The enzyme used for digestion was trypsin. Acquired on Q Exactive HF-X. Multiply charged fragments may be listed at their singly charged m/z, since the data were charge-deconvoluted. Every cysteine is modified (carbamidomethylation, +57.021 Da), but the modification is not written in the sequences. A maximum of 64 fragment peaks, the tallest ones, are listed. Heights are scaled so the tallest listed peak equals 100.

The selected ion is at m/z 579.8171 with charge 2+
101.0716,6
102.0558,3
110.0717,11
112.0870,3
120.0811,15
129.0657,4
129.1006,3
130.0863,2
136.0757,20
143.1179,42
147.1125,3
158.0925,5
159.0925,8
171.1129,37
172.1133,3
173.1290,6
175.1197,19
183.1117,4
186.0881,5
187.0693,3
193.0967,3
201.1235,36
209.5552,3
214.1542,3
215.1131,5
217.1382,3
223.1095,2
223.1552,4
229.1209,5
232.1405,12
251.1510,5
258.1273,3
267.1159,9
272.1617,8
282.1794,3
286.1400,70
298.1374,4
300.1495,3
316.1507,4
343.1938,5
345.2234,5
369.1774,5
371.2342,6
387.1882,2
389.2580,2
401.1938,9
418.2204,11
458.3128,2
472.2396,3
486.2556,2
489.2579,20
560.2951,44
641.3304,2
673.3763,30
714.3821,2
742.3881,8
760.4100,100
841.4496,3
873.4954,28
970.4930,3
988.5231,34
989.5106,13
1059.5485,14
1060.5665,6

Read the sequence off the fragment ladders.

Given a precursor m/z of 579.8171 and a charge of 2+, the neutral mass equals 1157.620 Da.

y series read C-terminus first; origin at water plus a proton (19.018):
y1 175.1197: +156.1019 = R
y2 232.1405: +57.0208 = G
y3 418.2204: +186.0799 = W
y4 489.2579: +71.0375 = A
y5 560.2951: +71.0372 = A
y6 673.3763: +113.0812 = L/I
From: last y ion; to: whole peptide (MH+); difference: 485.25 = a stretch that the mass alone does not identify

Reading from the N-terminal end, the b series starts at a proton (1.007):
b2 201.1235: +200.1162 = a gap that could be L/I + S, or T + V
b3 316.1507: +115.0272 = D
b5 486.2556: +170.1049 = a gap that could be A + V, or G + L/I

These singly charged ions give only part of the sequence: <200.1162>D<170.1049>LAAWGR. I and L are not distinguished.

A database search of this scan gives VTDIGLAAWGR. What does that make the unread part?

Gap 200.1162 -> VT (200.116)
Gap 170.1049 -> IG (170.106)
Total: 1157.619 Da calculated, 1157.620 Da from the precursor.

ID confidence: high
Annotation:
* 112.09 = imm(R-NH3)
* 158.09 = y1-NH3
* 159.09 = imm(W)
* 173.13 = a2
* 175.12 = y1
* 183.11 = b2-H2O
* 201.12 = b2
* 215.11 = y2-NH3
* 232.14 = y2
* 286.14 = int(DIG)
* 298.14 = b3-H2O
* 316.15 = b3
* 387.19 = int(TDIG)
* 401.19 = y3-NH3
* 418.22 = y3
* 486.26 = b5
* 489.26 = y4
* 560.30 = y5
* 673.38 = y6